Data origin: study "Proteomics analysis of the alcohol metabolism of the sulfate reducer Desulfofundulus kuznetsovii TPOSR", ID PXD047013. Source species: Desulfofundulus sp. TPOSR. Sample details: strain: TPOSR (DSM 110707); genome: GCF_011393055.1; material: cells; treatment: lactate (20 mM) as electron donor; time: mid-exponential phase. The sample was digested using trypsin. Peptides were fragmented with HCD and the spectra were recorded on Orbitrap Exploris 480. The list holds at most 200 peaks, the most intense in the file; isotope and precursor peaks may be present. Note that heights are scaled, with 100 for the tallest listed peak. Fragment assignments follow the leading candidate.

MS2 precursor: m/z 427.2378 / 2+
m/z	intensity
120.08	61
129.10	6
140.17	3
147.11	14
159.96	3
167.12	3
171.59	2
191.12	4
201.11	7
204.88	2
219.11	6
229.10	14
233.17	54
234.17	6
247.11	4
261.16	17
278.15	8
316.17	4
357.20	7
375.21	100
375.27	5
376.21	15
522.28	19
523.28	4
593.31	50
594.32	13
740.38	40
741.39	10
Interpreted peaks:
- y1 +K, 147.11
- y2 +M, 278.15
- y3 +P, 375.21
- y4 +F, 522.28
- y5 +A, 593.31
- y6 +F, 740.38
- b2 +LF, 261.16
- y1-H2O, 129.10
- y3-H2O, 357.20
- a2, 233.17
- internal FA-CO, 191.12
- internal PM-CO, 201.11
- internal FA, 219.11
- internal PM, 229.10
- internal AFP, 316.17
- imm F, 120.08
- a2 isotope, 234.17
- y3 isotope, 376.21
- y4 isotope, 523.28
- y5 isotope, 594.32
- y6 isotope, 741.39
Candidate sequences: {"LFAFPMK": "almost certain, 99%"}
Mods: none
Chemical formula: C43H64N8O8S
Matched intensity: 95%
Protein: Quinone-modifying oxidoreductase subunit QmoA (SAMN02745219_03059, A0A1M6L541)
Location: 138-144
Neutral mass: 852.461 Da
Order not fixed by the main ion series: none